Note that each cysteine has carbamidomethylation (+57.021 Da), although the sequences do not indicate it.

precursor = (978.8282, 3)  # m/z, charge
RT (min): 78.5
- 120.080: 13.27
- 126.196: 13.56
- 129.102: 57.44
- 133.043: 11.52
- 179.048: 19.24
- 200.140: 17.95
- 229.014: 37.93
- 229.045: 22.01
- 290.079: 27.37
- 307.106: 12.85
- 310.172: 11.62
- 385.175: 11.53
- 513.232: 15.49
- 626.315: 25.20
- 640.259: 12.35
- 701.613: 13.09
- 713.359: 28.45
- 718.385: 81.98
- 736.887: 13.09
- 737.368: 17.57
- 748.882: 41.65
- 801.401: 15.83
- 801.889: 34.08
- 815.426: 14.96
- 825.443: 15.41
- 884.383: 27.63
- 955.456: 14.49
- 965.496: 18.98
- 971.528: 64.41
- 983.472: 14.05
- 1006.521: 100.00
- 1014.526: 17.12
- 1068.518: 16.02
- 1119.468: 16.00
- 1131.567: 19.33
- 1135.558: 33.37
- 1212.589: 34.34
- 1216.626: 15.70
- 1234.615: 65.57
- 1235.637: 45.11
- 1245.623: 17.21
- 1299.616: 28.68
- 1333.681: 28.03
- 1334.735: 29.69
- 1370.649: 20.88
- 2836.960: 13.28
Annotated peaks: 310.172 [y2]; 1006.521 [y9]; 1135.558 [y10]; 1234.615 [y11]; 1333.681 [y12]; 718.385 [b6]; 815.426 [b7]; 971.528 [b9]; 1131.567 [b10]; 801.401 [b14 2+]; 1216.626 [y11-H2O]; 1245.623 [y22-H2O 2+]; 1212.589 [b22-NH3 2+]; 200.140 [int(AK)]; 513.232 [int(PSAEQ)]; 626.315 [int(PSAEQI)]; 133.043 [immonium C(cam)]
Candidates, best first:
- KVQAQYPGVCINNEVVEPSAEQIAKY: 90%
Calculated mass: 2933.4593 Da
Precursor mass error: +1.2 ppm
Intensity explained: 47%
Bond coverage: 9 of 25
Protein's organism: Homo sapiens
Neutral mass: 2933.463 Da
Stretches of unproven order: K1-Y6, G8-V9, I11-E14, P18-A24, K25-Y26

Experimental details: Organism of origin: Homo sapiens. The sample: material: frontal cortex; clinical group: Alzheimer's disease. Digestion: Lys-N. Instrument: Orbitrap Eclipse (fragmentation by HCD).